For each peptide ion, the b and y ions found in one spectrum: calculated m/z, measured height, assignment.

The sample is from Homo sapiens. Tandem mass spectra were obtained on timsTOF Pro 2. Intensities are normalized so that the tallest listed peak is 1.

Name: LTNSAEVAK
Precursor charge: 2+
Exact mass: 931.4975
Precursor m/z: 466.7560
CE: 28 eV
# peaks
    218.150;0.24 <y2>
    317.218;0.51 <y3>
    446.261;0.63 <y4>
    517.298;0.38 <y5>
    604.330;0.24 <y6>
    715.362;0.22 <b7>
    718.373;1.00 <y7>
    819.421;0.58 <y8>

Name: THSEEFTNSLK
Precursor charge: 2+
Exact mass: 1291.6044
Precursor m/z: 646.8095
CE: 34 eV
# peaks
    239.114;1.00 <b2>
    326.146;0.38 <b3>
    461.272;0.96 <y4>
    562.320;0.89 <y5>
    731.299;0.66 <b6>
    832.347;0.66 <b7>
    838.430;0.50 <y7>
    946.390;0.41 <b8>
    967.473;0.43 <y8>
    1054.505;0.62 <y9>

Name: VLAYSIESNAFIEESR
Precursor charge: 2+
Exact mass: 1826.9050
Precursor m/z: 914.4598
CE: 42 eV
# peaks
    213.160;0.35 <b2>
    262.151;0.45 <y2>
    284.197;1.00 <b3>
    391.194;0.52 <y3>
    447.260;0.30 <b4>
    520.236;0.65 <y4>
    534.292;0.46 <b5>
    633.320;0.15 <y5>
    647.376;0.12 <b6>
    776.419;0.27 <b7>
    780.389;0.83 <y6>
    851.426;0.37 <y7>
    965.469;0.25 <y8>
    1048.531;0.24 <b10>
    1052.501;0.36 <y9>
    1294.627;0.25 <y11>
    1381.659;0.51 <y12>

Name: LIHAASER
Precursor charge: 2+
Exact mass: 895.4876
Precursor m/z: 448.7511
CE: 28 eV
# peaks
    304.162;0.06 <y2>
    364.234;0.23 <b3>
    391.194;0.17 <y3>
    435.271;0.08 <b4>
    462.231;0.65 <y4>
    506.309;0.09 <b5>
    533.268;1.00 <y5>
    593.341;0.07 <b6>
    670.327;0.59 <y6>
    783.411;0.05 <y7>

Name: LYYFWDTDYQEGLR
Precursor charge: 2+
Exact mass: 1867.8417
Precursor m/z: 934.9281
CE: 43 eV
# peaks
    277.155;0.61 <b2>
    440.218;1.00 <b3>
    474.267;0.60 <y4>
    587.286;0.29 <b4>
    602.326;0.30 <y5>
    765.389;0.41 <y6>
    773.366;0.16 <b5>
    880.416;0.64 <y7>
    888.393;0.77 <b6>
    981.464;0.50 <y8>
    1096.491;0.61 <y9>
    1282.570;0.14 <y10>
    1429.638;0.14 <y11>

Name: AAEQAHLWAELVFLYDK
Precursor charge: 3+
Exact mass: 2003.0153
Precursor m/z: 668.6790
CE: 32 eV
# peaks
    262.140;0.34 <y2>
    272.124;0.32 <b3>
    400.183;0.30 <b4>
    425.203;0.40 <y3>
    454.225;0.49 <b8^2>
    471.220;0.07 <b5>
    489.743;0.60 <b9^2>
    538.287;0.27 <y4>
    554.265;0.38 <b10^2>
    608.279;0.34 <b6>
    660.341;0.17 <b12^2>
    685.356;1.00 <y5>
    721.363;0.69 <b7>
    767.409;0.32 <y12^2>
    784.424;0.87 <y6>
    866.956;0.46 <y14^2>
    897.508;0.08 <y7>
    907.442;0.07 <b8>
    931.478;0.37 <y15^2>
    966.996;0.18 <y16^2>
    978.479;0.36 <b9>
    1026.551;0.34 <y8>
    1097.588;0.19 <y9>
    1107.522;0.29 <b10>
    1220.606;0.07 <b11>
    1283.667;0.08 <y10>